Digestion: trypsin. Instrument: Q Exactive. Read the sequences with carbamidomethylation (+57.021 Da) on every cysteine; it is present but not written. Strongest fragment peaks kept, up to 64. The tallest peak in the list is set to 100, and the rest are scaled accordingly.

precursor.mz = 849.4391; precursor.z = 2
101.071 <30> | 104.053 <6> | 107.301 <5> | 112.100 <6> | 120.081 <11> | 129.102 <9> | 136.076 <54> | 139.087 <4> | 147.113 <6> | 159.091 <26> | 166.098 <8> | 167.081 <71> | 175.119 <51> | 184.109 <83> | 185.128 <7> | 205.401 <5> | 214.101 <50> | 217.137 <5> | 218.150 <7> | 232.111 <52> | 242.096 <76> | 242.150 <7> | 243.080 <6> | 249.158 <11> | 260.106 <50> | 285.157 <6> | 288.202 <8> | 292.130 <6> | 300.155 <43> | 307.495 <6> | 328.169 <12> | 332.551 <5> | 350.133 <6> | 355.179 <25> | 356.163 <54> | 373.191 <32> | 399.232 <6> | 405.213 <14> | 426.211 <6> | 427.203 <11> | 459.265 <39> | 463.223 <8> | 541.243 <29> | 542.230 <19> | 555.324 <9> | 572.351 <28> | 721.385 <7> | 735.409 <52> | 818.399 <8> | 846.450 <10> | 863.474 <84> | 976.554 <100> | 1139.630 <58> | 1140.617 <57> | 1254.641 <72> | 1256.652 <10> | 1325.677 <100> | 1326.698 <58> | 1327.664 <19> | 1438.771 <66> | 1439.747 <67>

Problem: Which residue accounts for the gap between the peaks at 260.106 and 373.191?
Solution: Peak-to-peak difference 113.085; matches leucine or isoleucine (L/I), residue mass 113.084.

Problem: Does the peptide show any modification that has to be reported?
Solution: The answer is no.

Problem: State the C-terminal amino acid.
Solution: Arginine [R].

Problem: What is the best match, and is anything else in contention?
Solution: {"QMIADYIQYLGNLR": "very strong, 99%"}

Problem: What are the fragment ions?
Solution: y1+ = 175.119, y2+ = 288.202, y4+ = 459.265, y5+ = 572.351, y6+ = 735.409, y7+ = 863.474, y8+ = 976.554, y9+ = 1139.630, y10+ = 1254.641, y11+ = 1325.677, y12+ = 1438.771, b2+ = 260.106, b3+ = 373.191, y5-NH3+ = 555.324, y7-NH3+ = 846.450, b2-H2O+ = 242.096, b2-NH3+ = 243.080, b3-H2O+ = 355.179, b3-NH3+ = 356.163, b4-H2O+ = 426.211, b4-NH3+ = 427.203, b5-H2O+ = 541.243, b5-NH3+ = 542.230, a1+ = 101.071, a2+ = 232.111, IA internal = 185.128, IQ internal = 242.150, LGN internal = 285.157, QY internal = 292.130, IAD internal = 300.155, ADY internal = 350.133, YIQ internal = 405.213, immonium M = 104.053, immonium Y = 136.076

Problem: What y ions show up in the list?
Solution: y1, y2, y4, y5, y6, y7, y8, y9, y10, y11 and y12.